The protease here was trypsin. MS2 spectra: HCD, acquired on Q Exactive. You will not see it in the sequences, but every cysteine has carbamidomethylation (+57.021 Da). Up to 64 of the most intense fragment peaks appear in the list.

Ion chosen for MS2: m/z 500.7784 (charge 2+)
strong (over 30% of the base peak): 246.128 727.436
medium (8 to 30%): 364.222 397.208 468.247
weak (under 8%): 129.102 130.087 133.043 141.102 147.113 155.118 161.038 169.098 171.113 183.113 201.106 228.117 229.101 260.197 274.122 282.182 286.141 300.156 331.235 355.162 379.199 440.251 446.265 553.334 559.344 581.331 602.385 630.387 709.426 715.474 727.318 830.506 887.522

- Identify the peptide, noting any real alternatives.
  1. CIPALDALK	0.99

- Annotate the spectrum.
  a2+ at 246.13, y7+ at 727.44, int PALDA at 468.25, y7++ at 364.22, int PALD at 397.21, b2+ at 274.12, a1+ at 133.04, int PA at 169.10, int PALDAL at 581.33, y5+ at 559.34, y3+ at 331.24, y6+ at 630.39, y1+ at 147.11, y4+ at 446.27, int PA-CO at 141.10, int IPA at 282.18, int ALD at 300.16, y1-H2O+ at 129.10, y2+ at 260.20, y1-NH3+ at 130.09, y7-H2O+ at 709.43

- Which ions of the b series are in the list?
  b2.